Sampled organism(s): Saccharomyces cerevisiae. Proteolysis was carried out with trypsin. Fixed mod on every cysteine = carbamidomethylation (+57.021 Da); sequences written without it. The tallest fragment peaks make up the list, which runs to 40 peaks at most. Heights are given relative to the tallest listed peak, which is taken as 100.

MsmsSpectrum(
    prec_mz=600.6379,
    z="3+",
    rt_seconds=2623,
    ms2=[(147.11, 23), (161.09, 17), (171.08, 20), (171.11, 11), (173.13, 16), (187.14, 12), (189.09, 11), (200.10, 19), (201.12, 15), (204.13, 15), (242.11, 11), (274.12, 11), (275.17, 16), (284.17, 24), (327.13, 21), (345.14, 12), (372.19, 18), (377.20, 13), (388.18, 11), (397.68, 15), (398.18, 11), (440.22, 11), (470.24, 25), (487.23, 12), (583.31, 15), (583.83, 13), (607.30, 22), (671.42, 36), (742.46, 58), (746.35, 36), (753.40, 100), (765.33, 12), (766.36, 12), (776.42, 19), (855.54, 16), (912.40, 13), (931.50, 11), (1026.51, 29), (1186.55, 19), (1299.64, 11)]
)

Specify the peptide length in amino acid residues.
15 residues.

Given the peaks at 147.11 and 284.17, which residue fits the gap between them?
Subtraction gives 137.06, which matches the residue mass of histidine (H) (137.06).

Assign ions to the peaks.
y1	147.11
y2	284.17
y3	470.24
y6	753.40
y6^2+	377.20
y8	1026.51
y9	1186.55
y10	1299.64
b2	189.09
b4	388.18
b2-H2O	171.08
b3-H2O	242.11
a2	161.09
internal-PSVWH	607.30

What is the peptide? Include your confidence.
TSAQLLCCLPSVWHK
Match confidence: 0.99
Alternatives: nothing close

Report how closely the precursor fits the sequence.
Against the calculated m/z of 600.6359, the error is +3.3 ppm.